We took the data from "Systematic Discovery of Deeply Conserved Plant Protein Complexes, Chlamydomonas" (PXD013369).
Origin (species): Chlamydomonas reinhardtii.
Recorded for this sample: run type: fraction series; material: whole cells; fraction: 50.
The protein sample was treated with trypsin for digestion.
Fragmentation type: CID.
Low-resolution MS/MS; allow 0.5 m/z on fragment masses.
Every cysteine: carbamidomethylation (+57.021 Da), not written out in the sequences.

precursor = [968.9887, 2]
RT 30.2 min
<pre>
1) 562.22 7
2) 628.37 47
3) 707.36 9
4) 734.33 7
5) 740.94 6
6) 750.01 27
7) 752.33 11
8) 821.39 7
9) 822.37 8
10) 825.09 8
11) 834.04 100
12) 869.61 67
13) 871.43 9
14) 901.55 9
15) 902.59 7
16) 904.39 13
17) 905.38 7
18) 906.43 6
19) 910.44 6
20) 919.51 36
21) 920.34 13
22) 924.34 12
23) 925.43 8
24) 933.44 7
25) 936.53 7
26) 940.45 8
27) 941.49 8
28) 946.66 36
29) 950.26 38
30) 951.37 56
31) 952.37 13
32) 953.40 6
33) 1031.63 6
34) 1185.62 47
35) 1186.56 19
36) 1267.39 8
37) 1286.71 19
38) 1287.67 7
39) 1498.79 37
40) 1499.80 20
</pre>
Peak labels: 562.22 y5; 1031.63 y10; 1185.62 y12 +PG; 1286.71 y13 +T; 1498.79 y15 +PD; 750.01 y15(2+); 834.04 y17(2+) +PA; 869.61 y18(2+) +A; 933.44 y19(2+) +Q; 752.33 b8; 740.94 y15-H2O(2+); 825.09 y17-H2O(2+); 1499.80 y15+i
Call: AQAPAPDTPGPISTASTAQR - 99%
Mods: none
Monoisotopic mass: 1935.9650 Da
Precursor error: -1.1 ppm
Intensity explained: 47%
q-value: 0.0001
Protein match: Amine oxidase domain-containing protein (CHLRE_12g541750v5, A0A2K3D6V1)
Precursor neutral mass: 1935.963 Da